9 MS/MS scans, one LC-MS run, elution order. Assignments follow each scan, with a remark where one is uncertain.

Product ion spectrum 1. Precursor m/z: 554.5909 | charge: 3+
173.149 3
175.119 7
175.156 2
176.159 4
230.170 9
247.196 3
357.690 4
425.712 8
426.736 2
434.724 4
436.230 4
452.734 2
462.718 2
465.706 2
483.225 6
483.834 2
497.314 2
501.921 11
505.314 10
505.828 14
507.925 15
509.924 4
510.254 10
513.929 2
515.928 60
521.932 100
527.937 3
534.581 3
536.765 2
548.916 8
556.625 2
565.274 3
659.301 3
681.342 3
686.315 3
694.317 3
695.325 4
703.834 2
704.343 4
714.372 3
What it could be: {"[TMT6plex]-S[Phospho]GSRDREEGGFR": 0.70, "[TMT6plex]-SGS[Phospho]RDREEGGFR": 0.30}
Fragment assignments for the leading candidate:
y1: 175.12
tag ion: 230.17
b5-H3PO4++: 357.69
y7++: 425.71
y4: 436.23
y8++: 483.23
prec-H3PO4+++: 521.93
prec-NH3+++: 548.92
y5: 565.27
y6: 694.32
b5-H3PO4: 714.37

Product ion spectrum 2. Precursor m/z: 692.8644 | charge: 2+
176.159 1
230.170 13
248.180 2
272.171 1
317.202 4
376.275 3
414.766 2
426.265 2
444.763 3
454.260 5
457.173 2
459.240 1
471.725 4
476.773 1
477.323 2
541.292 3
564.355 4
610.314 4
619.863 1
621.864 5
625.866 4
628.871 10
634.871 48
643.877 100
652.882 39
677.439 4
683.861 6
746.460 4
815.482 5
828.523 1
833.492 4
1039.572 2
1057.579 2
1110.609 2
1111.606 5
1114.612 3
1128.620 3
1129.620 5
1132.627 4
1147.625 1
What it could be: {"[TMT6plex]-SHSS[Phospho]LSTK[TMT6plex]": 0.99}
Fragment assignments:
tag ion: 230.17
b1: 317.20
y1: 376.28
a2: 426.27
b2: 454.26
y2: 477.32
b3: 541.29
y3: 564.36
b4-H3PO4: 610.31
prec-H3PO4++: 643.88
y4: 677.44
prec-H2O++: 683.86
y5-H3PO4: 746.46
y6-H3PO4: 833.49

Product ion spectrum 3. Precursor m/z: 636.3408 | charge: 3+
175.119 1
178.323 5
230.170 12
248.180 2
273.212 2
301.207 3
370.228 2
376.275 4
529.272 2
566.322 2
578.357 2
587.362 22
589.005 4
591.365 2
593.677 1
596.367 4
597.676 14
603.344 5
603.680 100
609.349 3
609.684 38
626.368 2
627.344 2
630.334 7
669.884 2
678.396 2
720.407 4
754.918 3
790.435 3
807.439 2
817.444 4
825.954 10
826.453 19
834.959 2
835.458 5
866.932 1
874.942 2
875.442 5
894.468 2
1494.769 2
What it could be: {"[TMT6plex]-AS[Phospho]TSK[TMT6plex]SESSQK[TMT6plex]": 0.95}
Fragment assignments:
tag ion: 230.17
a1: 273.21
b1: 301.21
b2-H3PO4: 370.23
y1: 376.28
b7-H3PO4++: 566.32
y3: 591.37
prec-H3PO4+++: 603.68
y7++: 626.37
prec-H2O+++: 630.33
y8++: 669.88
y4: 678.40
y9++: 720.41
y10-H3PO4++: 754.92
y5: 807.44
y6: 894.47

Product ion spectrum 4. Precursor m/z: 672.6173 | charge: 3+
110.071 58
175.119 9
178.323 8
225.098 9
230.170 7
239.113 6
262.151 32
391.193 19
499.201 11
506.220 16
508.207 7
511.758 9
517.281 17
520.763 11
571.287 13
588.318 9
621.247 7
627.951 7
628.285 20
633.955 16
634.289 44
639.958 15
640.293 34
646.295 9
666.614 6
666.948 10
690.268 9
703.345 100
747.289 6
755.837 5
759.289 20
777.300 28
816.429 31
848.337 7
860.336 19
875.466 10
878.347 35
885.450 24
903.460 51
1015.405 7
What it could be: {"[TMT6plex]-TGEADLSHTSS[Phospho]DDESR": 0.90, "[TMT6plex]-TGEADLSHTS[Phospho]SDDESR": 0.10}
Fragment assignments for the leading candidate:
imm(H): 110.07
y1: 175.12
SH internal: 225.10
tag ion: 230.17
HT internal: 239.11
y2: 262.15
y3: 391.19
y4: 506.22
y9-H3PO4++: 508.21
b8-H2O++: 511.76
b3: 517.28
b8++: 520.76
b9++: 571.29
b4: 588.32
y5: 621.25
prec-H3PO4+++: 639.96
prec-H2O+++: 666.61
prec-NH3+++: 666.95
y6-H3PO4: 690.27
b5: 703.35
y7-H3PO4: 777.30
b6: 816.43
a7: 875.47
y8-H3PO4: 878.35
b7-H2O: 885.45
b7: 903.46
y9-H3PO4: 1015.41

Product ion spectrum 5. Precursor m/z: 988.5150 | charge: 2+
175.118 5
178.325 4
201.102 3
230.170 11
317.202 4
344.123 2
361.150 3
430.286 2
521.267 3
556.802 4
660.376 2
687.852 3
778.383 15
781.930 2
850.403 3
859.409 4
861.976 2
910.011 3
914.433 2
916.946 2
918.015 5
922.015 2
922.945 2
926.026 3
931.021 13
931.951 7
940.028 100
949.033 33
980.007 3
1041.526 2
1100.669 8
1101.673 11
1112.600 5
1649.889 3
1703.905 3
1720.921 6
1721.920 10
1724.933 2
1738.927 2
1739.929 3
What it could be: {"[TMT6plex]-SLTEK[TMT6plex]T[Phospho]PTGNFSR": 0.90}
Fragment assignments:
y1: 175.12
tag ion: 230.17
b1: 317.20
b2: 430.29
b4: 660.38
y7: 778.38
prec-NH3++: 980.01
b6-H3PO4: 1100.67

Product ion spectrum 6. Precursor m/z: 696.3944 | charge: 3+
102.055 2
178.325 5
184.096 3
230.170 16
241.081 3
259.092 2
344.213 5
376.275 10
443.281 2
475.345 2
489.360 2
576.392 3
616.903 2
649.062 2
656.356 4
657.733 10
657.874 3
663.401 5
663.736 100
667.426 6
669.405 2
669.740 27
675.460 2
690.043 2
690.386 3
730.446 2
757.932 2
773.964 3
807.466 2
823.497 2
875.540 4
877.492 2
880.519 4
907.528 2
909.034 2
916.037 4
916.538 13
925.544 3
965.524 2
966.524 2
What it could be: {"[TMT6plex]-NVSGS[Phospho]TK[TMT6plex]AEVTVK[TMT6plex]": 0.85, "[TMT6plex]-NVS[Phospho]GSTK[TMT6plex]AEVTVK[TMT6plex]": 0.10}
Fragment assignments for the leading candidate:
imm(E): 102.06
tag ion: 230.17
b1: 344.21
y1: 376.28
b2: 443.28
y2: 475.35
y3: 576.39
y7++: 616.90
b5-H3PO4: 656.36
b9-H3PO4++: 657.87
prec-H3PO4+++: 663.74
y8++: 667.43
y4: 675.46
prec-H2O+++: 690.39
y10-H3PO4++: 730.45
b11-H3PO4++: 757.93
y11-H3PO4++: 773.96
b12-H3PO4++: 807.47
y12-H3PO4++: 823.50
y6: 875.54

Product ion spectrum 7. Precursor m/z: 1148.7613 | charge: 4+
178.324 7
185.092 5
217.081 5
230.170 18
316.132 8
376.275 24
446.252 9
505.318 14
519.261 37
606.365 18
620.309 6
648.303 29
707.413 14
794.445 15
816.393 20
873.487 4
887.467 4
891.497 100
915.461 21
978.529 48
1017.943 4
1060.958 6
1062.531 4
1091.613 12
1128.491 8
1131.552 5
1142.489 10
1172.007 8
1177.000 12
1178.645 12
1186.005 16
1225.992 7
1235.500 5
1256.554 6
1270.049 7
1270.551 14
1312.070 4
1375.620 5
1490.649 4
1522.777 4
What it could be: {"[TMT6plex]-SSNEPAVFSEDDEERESYS[Phospho]PAM[Oxidation]TSVSEQSLSPSTTEK[TMT6plex]": 0.35, "[TMT6plex]-S[Phospho]SNEPAVFSEDDEERESYSPAM[Oxidation]TSVSEQSLSPSTTEK[TMT6plex]": 0.15, "[TMT6plex]-SSNEPAVFSEDDEERES[Phospho]YSPAM[Oxidation]TSVSEQSLSPSTTEK[TMT6plex]": 0.10, "[TMT6plex]-SS[Phospho]NEPAVFSEDDEERESYSPAM[Oxidation]TSVSEQSLSPSTTEK[TMT6plex]": 0.05}
Fragment assignments for the leading candidate:
SP internal: 185.09
SE internal: 217.08
tag ion: 230.17
PAM[Oxidation] internal: 316.13
y1: 376.28
y6++: 446.25
y2: 505.32
y3: 606.37
y4: 707.41
y5: 794.45
y6-H2O: 873.49
y6: 891.50
y7: 978.53
b17-NH3++: 1060.96
y8: 1091.61
b9-NH3: 1131.55
b18-NH3++: 1142.49
y9: 1178.65
b19-NH3++: 1225.99
b11-NH3: 1375.62
b12-NH3: 1490.65
y12: 1522.78

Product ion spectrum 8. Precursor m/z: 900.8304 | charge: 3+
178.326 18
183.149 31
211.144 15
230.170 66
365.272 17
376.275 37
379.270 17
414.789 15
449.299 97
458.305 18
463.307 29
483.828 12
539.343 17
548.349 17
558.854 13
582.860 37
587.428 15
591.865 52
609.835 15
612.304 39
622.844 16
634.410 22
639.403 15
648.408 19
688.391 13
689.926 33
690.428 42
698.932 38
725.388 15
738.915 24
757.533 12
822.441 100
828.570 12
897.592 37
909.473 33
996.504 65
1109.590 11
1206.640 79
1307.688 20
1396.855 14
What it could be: {"[TMT6plex]-K[TMT6plex]GLAS[Phospho]PTSITPISSPLC[Methylthio]SK[TMT6plex]": 0.95}
Fragment assignments:
PI-CO internal: 183.15
PI internal: 211.14
tag ion: 230.17
y1: 376.28
b3++: 379.27
b4++: 414.79
b5-H3PO4++: 449.30
y2: 463.31
b7-H3PO4++: 548.35
b1: 587.43
b8-H3PO4++: 591.87
y3: 612.30
b9-H3PO4++: 648.41
b9-H2O++: 688.39
b10-H3PO4++: 698.93
y4: 725.39
b10-H2O++: 738.92
b3: 757.53
y5: 822.44
b4: 828.57
b5-H3PO4: 897.59
y6: 909.47
y7: 996.50
y8: 1109.59
y9: 1206.64
y10: 1307.69
b10-H3PO4: 1396.86

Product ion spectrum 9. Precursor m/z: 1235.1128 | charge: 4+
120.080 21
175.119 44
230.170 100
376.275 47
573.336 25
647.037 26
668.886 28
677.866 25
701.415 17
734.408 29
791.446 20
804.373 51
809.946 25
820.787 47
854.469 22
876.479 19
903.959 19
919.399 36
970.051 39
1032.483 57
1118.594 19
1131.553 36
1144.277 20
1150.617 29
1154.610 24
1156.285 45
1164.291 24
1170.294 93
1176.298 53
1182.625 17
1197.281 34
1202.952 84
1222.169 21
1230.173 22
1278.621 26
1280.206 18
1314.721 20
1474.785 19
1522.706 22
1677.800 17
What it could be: {"[TMT6plex]-LYFK[TMT6plex]NPDK[TMT6plex]EDLGTYSVSVSDTDGVS[Phospho]SSFVLDEEELER": 0.30, "[TMT6plex]-LYFK[TMT6plex]NPDK[TMT6plex]EDLGTYSVSVSDTDGVSS[Phospho]SFVLDEEELER": 0.25, "[TMT6plex]-LYFK[TMT6plex]NPDK[TMT6plex]EDLGTYSVSVSDTDGVSSS[Phospho]FVLDEEELER": 0.25}
Fragment assignments for the leading candidate:
imm(F): 120.08
y1: 175.12
tag ion: 230.17
b7++: 668.89
b14+++: 791.45
y6: 804.37
y7: 919.40
y8: 1032.48
y9: 1131.55
b15++: 1230.17
y10: 1278.62
b17-NH3++: 1314.72
y15-H3PO4: 1677.80

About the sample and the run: Organism: Mus musculus. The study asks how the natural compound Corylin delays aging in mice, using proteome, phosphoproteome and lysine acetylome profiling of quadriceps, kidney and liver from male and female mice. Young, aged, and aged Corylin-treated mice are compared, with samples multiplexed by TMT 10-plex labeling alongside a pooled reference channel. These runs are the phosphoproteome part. Recorded for this sample: strain: C57BL/6J; material: quadriceps muscle; extract: TiO2 phosphopeptide enrichment (acetyl-lysine flow-through); sex: female; mixed groups: young, aged, aged + Corylin, pooled reference. Proteins were digested with trypsin. The measurements were made on Orbitrap Fusion Lumos.